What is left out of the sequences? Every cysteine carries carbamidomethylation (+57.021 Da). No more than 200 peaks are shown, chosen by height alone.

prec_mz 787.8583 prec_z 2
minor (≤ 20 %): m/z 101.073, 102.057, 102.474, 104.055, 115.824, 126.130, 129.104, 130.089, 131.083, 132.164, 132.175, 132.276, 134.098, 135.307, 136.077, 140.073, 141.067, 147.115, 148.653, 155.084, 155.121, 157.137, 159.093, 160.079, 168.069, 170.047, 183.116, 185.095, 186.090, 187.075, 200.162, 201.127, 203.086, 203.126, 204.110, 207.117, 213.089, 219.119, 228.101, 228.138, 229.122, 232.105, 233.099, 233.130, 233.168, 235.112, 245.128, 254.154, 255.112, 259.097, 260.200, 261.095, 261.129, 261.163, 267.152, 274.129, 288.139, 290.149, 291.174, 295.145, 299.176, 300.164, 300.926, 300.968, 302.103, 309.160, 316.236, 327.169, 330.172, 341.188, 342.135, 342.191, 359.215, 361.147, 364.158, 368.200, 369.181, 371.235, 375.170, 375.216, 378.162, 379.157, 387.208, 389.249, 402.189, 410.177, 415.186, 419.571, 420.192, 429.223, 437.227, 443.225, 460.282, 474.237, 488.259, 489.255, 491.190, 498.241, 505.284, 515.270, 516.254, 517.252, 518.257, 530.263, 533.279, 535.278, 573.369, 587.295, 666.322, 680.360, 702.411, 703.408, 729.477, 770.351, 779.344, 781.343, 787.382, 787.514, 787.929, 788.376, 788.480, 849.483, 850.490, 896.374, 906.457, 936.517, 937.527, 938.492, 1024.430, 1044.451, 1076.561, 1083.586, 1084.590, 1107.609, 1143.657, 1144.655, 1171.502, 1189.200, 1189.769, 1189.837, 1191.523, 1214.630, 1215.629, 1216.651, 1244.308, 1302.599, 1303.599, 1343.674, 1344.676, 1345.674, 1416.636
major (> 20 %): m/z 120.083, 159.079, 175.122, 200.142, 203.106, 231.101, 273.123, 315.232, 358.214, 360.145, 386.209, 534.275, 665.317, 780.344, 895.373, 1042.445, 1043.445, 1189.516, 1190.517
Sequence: SANIFFDDMPFDR (confidence 90%)
Mods: none
Share of listed intensity explained: 60%
Precursor neutral mass: 1573.702 Da
Order not fixed by the main ion series: S1-A2, P10-F11
Fragment annotation:
| m/z | ion |
|---|---|
| 104.055 | imm. M |
| 120.083 | imm. F |
| 131.083 | a2 |
| 141.067 | b2-H2O |
| 159.079 | b2 |
| 175.122 | y1 |
| 186.090 | AN internal |
| 200.142 | NI-CO internal |
| 228.138 | NI internal |
| 233.168 | IF-CO internal |
| 245.128 | a3 |
| 255.112 | b3-H2O |
| 261.163 | IF internal |
| 273.123 | b3 |
| 274.129 | b3 13C |
| 290.149 | y2 |
| 299.176 | ANI internal |
| 358.214 | a4 |
| 359.215 | a4 13C |
| 368.200 | b4-H2O |
| 369.181 | b4-NH3 |
| 386.209 | b4 |
| 410.177 | FFD internal |
| 420.192 | y3-NH3 |
| 505.284 | a5 |
| 515.270 | b5-H2O |
| 516.254 | b5-NH3 |
| 517.252 | y4-NH3 |
| 518.257 | y4-NH3 13C |
| 533.279 | b5 |
| 534.275 | y4 |
| 535.278 | y4 13C |
| 665.317 | y5 |
| 666.322 | y5 13C |
| 779.344 | precursor-NH3 2+ |
| 780.344 | y6 |
| 781.343 | y6 13C |
| 895.373 | y7 |
| 896.374 | y7 13C |
| 1024.430 | y8-H2O |
| 1042.445 | y8 |
| 1043.445 | y8 13C |
| 1044.451 | y8 13C2 |
| 1171.502 | y9-H2O |
| 1189.516 | y9 |
| 1190.517 | y9 13C |
| 1191.523 | y9 13C2 |
| 1302.599 | y10 |
| 1303.599 | y10 13C |
| 1416.636 | y11 |
Likely co-fragmented peptide: TEEMFSFEIAELK [z=2] - y1 147.115, b2 231.101, y2 260.200, b3 360.145, y4 460.282, b4 491.190, y5 573.369, y6 702.411, y7 849.483, y8 936.517, y9 1083.586, y10 1214.630, y11 1343.674

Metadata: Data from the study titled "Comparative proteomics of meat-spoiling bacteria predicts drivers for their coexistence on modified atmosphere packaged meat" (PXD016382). Sample conditions: material: bacterial cells; medium: meat simulation medium; time: exponential growth phase. The peptides result from digestion with trypsin. Fragmentation by HCD; spectra measured on Q Exactive HF-X.